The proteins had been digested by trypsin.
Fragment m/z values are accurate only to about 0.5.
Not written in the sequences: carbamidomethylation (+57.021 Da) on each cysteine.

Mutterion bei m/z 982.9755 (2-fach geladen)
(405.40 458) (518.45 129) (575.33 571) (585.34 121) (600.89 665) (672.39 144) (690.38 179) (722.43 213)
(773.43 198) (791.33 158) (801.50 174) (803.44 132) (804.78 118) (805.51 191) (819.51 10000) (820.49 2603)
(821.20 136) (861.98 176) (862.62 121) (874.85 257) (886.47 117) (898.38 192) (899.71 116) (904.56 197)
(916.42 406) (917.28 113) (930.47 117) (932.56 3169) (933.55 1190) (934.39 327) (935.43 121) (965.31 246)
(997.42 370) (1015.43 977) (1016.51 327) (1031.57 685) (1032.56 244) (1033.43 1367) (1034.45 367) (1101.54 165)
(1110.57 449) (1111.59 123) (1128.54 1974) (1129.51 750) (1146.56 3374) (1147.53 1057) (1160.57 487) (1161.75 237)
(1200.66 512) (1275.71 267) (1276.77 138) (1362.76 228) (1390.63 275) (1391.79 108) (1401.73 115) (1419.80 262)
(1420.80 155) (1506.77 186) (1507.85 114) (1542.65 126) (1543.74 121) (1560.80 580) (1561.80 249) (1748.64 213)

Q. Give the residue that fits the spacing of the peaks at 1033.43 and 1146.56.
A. Difference 113.13, in line with leucine or isoleucine (L/I) (residue mass 113.08).

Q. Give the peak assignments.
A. 405.40 (y_3) | 722.43 (y_6) | 819.51 (y_7) | 820.49 (y_7 13C) | 916.42 (b_9-H2O) | 917.28 (b_9-H2O 13C) | 932.56 (y_8) | 933.55 (y_8 13C) | 934.39 (b_9) | 935.43 (b_9 13C) | 1015.43 (b_10-H2O) | 1016.51 (b_10-H2O 13C) | 1031.57 (y_9) | 1032.56 (y_9 13C) | 1033.43 (b_10) | 1034.45 (b_10 13C) | 1128.54 (b_11-H2O) | 1129.51 (b_11-H2O 13C) | 1146.56 (b_11) | 1147.53 (b_11 13C) | 1160.57 (y_10) | 1161.75 (y_10 13C) | 1275.71 (y_11) | 1276.77 (y_11 13C) | 1362.76 (y_12) | 1390.63 (b_13) | 1391.79 (b_13 13C) | 1419.80 (y_13) | 1420.80 (y_13 13C) | 1560.80 (b_15) | 1561.80 (b_15 13C)

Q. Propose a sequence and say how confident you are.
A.
1. ELTDSGSDEVLPFGITER (prob. 0.99)

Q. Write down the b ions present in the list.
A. b9, b10, b11, b13 and b15.

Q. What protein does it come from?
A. Mitochondria-eating protein C-terminal domain-containing protein (CGI_10002332, K1PU25), residues 430 to 447.